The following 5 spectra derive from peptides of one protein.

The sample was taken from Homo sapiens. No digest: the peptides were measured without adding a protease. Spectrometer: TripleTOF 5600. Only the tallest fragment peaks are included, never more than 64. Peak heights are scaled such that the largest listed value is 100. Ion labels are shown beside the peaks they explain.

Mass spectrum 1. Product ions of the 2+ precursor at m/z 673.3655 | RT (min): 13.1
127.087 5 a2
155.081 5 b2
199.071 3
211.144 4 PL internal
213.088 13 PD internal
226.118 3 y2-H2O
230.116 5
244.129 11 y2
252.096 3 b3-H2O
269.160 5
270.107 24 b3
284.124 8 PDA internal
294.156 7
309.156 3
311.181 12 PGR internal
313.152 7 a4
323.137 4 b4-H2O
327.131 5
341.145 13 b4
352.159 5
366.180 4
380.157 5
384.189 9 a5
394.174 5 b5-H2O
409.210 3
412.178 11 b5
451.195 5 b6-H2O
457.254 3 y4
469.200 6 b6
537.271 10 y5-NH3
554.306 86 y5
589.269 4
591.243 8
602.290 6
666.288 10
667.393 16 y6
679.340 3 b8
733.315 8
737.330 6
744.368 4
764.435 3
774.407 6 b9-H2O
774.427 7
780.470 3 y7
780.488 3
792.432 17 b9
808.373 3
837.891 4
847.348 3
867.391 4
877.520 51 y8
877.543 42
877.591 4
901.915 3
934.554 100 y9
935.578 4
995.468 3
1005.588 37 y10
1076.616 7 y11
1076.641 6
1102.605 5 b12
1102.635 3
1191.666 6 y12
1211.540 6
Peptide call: GPDAAGPLLPGRPQ
Match confidence: firm, 99%

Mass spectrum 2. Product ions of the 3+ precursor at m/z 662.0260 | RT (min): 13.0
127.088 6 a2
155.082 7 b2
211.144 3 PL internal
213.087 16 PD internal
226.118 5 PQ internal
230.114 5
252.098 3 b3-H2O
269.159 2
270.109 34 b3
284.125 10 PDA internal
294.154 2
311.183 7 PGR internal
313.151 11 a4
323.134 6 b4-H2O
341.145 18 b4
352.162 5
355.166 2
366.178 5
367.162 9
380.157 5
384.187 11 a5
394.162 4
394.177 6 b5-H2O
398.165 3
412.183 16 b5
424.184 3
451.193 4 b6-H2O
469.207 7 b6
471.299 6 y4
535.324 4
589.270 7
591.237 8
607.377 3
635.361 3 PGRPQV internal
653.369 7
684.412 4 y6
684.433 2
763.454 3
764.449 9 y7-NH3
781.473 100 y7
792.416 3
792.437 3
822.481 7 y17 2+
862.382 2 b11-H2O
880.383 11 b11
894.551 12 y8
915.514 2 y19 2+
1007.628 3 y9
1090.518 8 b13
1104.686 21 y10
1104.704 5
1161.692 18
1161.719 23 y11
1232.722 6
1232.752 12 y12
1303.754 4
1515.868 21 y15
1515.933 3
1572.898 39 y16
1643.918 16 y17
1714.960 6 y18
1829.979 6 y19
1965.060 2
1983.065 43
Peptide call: GPDAAGPDAAGPLLPGRPQVK
Match confidence: firm, 99%

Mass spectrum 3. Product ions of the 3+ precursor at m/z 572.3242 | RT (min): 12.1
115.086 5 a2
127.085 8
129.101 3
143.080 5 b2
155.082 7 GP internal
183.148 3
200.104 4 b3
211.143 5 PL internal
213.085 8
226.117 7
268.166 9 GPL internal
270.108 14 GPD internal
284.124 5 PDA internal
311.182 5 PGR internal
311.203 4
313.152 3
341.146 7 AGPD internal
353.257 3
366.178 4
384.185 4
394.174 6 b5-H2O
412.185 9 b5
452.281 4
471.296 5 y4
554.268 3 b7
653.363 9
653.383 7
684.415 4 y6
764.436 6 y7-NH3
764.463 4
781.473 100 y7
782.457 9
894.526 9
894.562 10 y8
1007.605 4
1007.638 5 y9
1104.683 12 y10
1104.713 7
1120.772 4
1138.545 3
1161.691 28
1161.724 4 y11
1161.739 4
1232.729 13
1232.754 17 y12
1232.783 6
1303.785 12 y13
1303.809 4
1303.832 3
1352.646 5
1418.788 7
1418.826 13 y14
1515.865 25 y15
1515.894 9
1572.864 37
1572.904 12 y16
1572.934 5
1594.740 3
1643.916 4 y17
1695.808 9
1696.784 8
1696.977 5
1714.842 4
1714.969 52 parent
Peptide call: AAGPDAAGPLLPGRPQVK
Match confidence: firm, 99%

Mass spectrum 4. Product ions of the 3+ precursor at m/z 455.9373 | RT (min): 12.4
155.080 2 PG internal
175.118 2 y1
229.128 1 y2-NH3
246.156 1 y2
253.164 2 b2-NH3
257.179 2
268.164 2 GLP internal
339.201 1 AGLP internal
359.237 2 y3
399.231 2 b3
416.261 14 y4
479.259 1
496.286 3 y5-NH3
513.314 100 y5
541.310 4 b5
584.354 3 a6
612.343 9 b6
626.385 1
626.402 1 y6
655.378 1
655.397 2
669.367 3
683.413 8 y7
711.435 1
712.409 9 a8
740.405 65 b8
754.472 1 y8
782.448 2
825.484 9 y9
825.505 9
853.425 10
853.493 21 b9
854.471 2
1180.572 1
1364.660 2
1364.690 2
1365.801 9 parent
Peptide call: LREAAAAGLPGLAR
Match confidence: firm, 99%

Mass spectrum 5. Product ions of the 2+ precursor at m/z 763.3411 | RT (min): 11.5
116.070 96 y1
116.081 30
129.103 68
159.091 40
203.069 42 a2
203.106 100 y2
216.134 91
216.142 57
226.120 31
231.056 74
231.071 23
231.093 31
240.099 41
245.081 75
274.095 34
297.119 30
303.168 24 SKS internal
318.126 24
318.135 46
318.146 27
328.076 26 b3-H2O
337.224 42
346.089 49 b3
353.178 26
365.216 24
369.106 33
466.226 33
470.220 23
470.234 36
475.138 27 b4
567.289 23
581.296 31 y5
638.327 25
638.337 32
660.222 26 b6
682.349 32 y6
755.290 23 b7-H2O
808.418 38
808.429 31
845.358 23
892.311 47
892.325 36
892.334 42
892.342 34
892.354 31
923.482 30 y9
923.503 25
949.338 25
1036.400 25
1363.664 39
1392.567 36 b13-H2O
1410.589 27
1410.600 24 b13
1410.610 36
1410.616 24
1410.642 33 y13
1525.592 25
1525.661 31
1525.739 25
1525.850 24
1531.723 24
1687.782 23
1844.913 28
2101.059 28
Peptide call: DDDEQGLATYSKSP
Match confidence: firm, 99%

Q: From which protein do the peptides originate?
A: Carboxypeptidase D (CPD, O75976).

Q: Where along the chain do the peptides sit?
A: LREAAAAGLPGLAR (68-81), GPDAAGPDAAGPLLPGRPQVK (113-133), AAGPDAAGPLLPGRPQVK (116-133), GPDAAGPLLPGRPQ (118-131), DDDEQGLATYSKSP (682-695).

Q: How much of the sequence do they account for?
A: The peptides include 49 of the 1380 residues of the protein (4%).